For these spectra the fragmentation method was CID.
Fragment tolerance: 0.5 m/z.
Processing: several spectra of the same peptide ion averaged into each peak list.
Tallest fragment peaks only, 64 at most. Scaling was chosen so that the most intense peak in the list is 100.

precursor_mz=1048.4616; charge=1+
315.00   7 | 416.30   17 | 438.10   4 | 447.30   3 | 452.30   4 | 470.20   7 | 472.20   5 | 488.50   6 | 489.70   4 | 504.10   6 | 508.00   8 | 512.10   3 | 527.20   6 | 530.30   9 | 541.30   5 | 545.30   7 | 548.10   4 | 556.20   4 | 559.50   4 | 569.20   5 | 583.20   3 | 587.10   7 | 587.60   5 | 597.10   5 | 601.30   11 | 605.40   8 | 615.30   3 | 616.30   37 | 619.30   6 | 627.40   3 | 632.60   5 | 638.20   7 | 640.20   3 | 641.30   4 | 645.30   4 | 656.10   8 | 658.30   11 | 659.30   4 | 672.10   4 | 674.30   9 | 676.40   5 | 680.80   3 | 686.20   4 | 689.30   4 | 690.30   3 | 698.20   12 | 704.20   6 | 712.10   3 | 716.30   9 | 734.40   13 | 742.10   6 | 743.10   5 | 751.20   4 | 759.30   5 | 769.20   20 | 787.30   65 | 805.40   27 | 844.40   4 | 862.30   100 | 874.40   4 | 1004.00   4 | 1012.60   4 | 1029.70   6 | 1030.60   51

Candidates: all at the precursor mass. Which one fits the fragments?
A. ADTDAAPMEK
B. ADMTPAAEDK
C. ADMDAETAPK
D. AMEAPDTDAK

C; ADMDAETAPK.

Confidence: 99%
Annotation: 862.30 = y8, 787.30 = b8-H2O, 1030.60 = p-H2O, 616.30 = y6, 805.40 = b8, 416.30 = y4, 734.40 = b7, 716.30 = b7-H2O, 605.40 = a6